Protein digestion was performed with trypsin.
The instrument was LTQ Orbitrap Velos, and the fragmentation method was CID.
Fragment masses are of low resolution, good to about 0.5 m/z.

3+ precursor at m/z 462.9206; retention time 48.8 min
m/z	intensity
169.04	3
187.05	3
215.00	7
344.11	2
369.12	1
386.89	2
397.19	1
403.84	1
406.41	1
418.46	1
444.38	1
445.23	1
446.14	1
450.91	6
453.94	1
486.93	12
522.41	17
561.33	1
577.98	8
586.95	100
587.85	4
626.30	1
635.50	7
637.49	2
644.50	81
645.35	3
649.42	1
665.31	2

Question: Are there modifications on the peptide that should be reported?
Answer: No reportable modification.

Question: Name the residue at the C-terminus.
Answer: Residue: lysine (K).

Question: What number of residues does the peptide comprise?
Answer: Length: 13 residues.

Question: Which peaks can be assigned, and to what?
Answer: 386.89 [y7^2]; 486.93 [y9^2]; 522.41 [y10^2]; 586.95 [y11^2]; 644.50 [y12^2]; 215.00 [b2]; 577.98 [y11-H2O^2]; 635.50 [y12-H2O^2]; 187.05 [a2]

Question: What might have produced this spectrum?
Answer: VDEAAEALKEIAK
Probability: 0.99
Close rivals: none